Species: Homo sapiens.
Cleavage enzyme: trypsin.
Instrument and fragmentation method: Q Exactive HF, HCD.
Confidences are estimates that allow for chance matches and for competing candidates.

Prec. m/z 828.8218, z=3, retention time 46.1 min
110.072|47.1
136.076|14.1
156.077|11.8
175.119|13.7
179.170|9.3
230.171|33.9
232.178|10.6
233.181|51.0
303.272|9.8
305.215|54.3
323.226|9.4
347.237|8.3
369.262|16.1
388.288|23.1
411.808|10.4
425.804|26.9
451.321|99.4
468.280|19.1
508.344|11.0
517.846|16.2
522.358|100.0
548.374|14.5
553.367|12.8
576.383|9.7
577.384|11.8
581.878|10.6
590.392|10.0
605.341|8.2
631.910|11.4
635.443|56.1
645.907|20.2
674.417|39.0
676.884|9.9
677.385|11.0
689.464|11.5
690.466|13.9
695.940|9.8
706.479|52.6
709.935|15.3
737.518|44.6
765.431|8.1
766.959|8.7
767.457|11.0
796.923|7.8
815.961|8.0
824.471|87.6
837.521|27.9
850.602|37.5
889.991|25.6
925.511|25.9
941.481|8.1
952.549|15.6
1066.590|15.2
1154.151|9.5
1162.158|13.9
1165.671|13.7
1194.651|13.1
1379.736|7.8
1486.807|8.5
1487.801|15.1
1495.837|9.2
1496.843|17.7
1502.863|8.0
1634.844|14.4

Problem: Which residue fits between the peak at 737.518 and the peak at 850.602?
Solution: Peak-to-peak difference 113.084; matches leucine or isoleucine (L/I), residue mass 113.084.

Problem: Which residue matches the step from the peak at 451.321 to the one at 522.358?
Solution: Here the gap is 71.037, a match for alanine (A) with its residue mass of 71.037.

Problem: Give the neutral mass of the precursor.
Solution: 2483.444 Da, calculated as (m/z − 1.00728) × 3.

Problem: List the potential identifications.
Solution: (tmtpro)-K(tmtpro)LPSAGQGANDMALAK(tmtpro)
Posterior probability: 99%

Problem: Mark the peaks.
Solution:
y1: 451.321
y2: 522.358
y3: 635.443
y4: 706.479
y5: 837.521
y6: 952.549
y7: 1066.590
y9: 1194.651
y11: 1379.736
y14: 1634.844
b1: 737.518
b1^2+: 369.262
b2: 850.602
b2^2+: 425.804
b4^2+: 517.846
b5^2+: 553.367
b6^2+: 581.878
b7^2+: 645.907
b8^2+: 674.417
b9^2+: 709.935
b10^2+: 766.959
b11^2+: 824.471
b12^2+: 889.991
b13^2+: 925.511
b11-17^2+: 815.961
tag ion: 305.215
b10^2+ iso1: 767.457

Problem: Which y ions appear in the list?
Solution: y1, y2, y3, y4, y5, y6, y7, y9, y11 and y14.

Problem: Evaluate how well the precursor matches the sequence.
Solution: The expected m/z is 828.8190, making the error +3.4 ppm.